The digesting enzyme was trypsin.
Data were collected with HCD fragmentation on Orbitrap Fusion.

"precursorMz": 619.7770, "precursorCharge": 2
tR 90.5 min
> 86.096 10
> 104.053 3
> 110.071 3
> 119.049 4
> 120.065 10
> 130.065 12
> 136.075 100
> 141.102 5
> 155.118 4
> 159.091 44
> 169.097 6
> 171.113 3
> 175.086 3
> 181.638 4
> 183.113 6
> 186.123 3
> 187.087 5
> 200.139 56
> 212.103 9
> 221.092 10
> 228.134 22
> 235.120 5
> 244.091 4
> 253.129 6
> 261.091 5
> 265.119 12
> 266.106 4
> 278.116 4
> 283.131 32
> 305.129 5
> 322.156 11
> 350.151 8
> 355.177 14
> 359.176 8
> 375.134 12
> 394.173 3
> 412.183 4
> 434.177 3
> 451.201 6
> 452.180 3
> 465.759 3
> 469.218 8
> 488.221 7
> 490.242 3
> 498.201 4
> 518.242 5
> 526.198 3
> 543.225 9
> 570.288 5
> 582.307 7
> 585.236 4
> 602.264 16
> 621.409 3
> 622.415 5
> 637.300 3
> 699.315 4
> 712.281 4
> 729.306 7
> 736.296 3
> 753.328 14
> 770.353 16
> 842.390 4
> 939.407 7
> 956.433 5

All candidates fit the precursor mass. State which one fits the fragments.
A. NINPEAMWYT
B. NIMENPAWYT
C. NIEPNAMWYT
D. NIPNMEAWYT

B, NIMENPAWYT.

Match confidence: 99%
Labelled peaks: y1 (120.065); y2 (283.131); y5 (637.300); b2 (228.134); b3 (359.176); b4 (488.221); b5 (602.264); b6 (699.315); b7 (770.353); b8 (956.433); y2-H2O (265.119); y3-H2O (451.201); b5-NH3 (585.236); b7-NH3 (753.328); b8-NH3 (939.407); a2 (200.139); int PA-CO (141.102); int PA (169.097); int NP (212.103); int EN (244.091); int ME (261.091); int WY-CO (322.156); int WY (350.151); int PAW (355.177); int MEN (375.134); int ENPA (412.183); int NPAW (469.218); int PAWY (518.242); imm. L/I (86.096); imm. M (104.053); imm. Y (136.075); imm. W (159.091)